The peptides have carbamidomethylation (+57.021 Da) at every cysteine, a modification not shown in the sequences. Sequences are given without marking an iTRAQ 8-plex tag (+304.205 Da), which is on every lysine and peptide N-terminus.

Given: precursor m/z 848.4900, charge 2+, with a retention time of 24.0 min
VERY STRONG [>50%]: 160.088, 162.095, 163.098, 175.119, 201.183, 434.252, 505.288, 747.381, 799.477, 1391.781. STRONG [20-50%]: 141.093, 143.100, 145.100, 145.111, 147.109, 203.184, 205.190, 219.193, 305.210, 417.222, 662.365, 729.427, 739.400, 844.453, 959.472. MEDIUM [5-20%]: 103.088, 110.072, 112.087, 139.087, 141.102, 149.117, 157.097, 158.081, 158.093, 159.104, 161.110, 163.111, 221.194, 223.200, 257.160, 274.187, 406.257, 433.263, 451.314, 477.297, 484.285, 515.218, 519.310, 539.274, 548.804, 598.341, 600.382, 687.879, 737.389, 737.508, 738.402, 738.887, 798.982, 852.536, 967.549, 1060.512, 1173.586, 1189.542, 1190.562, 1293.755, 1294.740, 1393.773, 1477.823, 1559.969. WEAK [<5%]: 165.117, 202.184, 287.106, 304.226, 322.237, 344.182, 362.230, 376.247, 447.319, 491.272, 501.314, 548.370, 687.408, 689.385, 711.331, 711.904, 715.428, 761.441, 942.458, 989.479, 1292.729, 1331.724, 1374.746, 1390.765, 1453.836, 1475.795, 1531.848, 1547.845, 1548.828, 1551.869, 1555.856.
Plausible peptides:
* KDDEVQVVR, 0.99
Modified residues: only the fixed ones
Molecular formula: C59[13C]14H126N20[15N]2O23
Monoisotopic mass: 1694.9777 Da
Error: -7.2 ppm
Share of listed intensity explained: 19%
Observed mass: 1694.965 Da
Ion assignments: y1 at 175.12; y2 at 274.19; y4 at 501.31; y5 at 600.38; y6 at 729.43; y7 at 844.45; y8 at 959.47; b1 at 737.51; b2 at 852.54; b3 at 967.55; b4(2+) at 548.80; b5(2+) at 598.34; b6(2+) at 662.37; b7(2+) at 711.90; b8(2+) at 761.44; y1-NH3 at 158.09; y2-NH3 at 257.16; y4-NH3 at 484.29; y8-NH3 at 942.46; immonium R-NH3 at 112.09; tag ion at 305.21

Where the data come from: The biological source of the sample is Homo sapiens. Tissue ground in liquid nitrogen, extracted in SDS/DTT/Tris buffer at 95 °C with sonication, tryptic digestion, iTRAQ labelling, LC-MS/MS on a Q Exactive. Sample details: material: uterosacral ligament connective tissue. Digestion enzyme: trypsin. Acquisition was done on Q Exactive.